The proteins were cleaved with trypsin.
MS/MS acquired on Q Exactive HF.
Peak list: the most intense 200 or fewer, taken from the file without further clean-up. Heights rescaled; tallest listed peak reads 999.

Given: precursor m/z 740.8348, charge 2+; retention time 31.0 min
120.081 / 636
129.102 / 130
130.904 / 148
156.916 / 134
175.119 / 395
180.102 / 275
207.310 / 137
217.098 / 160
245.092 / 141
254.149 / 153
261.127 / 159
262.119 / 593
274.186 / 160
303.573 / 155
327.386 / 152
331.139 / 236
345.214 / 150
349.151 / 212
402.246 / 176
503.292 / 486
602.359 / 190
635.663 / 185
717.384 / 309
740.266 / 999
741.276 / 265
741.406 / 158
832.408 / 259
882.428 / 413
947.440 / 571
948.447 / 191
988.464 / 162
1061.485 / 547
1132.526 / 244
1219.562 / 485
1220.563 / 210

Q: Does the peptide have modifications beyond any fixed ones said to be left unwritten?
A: Affirmative: deamidation on N8.

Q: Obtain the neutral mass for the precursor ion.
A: Take the m/z, subtract 1.00728, multiply what remains by 2, and you get 1479.655 Da.

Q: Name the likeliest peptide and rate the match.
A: FNSANDDN[+0.9840]VTQVR, 99%

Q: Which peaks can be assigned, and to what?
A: 120.081 is immonium F, 175.119 is y1, 245.092 is b2-NH3, 262.119 is b2, 274.186 is y2, 331.139 is b3-H2O, 349.151 is b3, 402.246 is y3, 503.292 is y4, 602.359 is y5, 717.384 is y6, 832.408 is y7, 947.440 is y8, 948.447 is y8 isotope, 1061.485 is y9, 1132.526 is y10, 1219.562 is y11, 1220.563 is y11 isotope

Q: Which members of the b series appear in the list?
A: b2 and b3.

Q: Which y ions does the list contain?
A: y1, y2, y3, y4, y5, y6, y7, y8, y9, y10 and y11.

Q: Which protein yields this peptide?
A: Catalase (CAT, P00432), residues 432 to 444.

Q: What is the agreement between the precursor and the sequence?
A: The expected m/z is 740.8368, making the error -2.7 ppm.